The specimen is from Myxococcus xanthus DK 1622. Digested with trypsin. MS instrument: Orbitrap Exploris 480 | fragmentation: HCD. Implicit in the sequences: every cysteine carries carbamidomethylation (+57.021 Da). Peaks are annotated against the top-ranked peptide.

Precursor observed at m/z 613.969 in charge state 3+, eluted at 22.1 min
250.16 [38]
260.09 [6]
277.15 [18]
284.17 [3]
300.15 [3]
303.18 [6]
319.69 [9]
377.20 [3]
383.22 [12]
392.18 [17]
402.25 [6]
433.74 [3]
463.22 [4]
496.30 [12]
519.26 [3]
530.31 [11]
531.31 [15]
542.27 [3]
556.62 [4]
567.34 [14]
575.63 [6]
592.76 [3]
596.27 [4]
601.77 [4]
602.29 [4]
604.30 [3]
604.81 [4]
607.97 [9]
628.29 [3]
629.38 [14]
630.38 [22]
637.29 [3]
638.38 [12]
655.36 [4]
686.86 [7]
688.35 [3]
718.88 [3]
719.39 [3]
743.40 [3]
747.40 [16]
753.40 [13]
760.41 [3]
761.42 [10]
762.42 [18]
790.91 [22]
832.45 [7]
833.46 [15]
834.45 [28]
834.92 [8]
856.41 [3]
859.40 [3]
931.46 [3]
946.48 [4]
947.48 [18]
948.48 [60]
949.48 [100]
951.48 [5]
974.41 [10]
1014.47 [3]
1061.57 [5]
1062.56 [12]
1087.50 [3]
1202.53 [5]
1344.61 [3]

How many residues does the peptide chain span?
The peptide is 18 residues long.

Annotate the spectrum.
b3	260.09
y5++	284.17
y6++	319.69
y7++	377.20
y3	383.22
y8++	433.74
y4	496.30
y16+++	556.62
y5	567.34
y17+++	575.63
b12-H2O++	592.76
b12++	601.77
prec-H2O+++	607.97
b13++	637.29
y6	638.38
y13++	718.88
y13++ 13C	719.39
y14++	747.40
y7	753.40
y15++	790.91
b9	859.40
b10	974.41
b11	1087.50
b12	1202.53
b14	1344.61

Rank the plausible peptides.
DGSSGGRLEDLDAALHAR [very strong]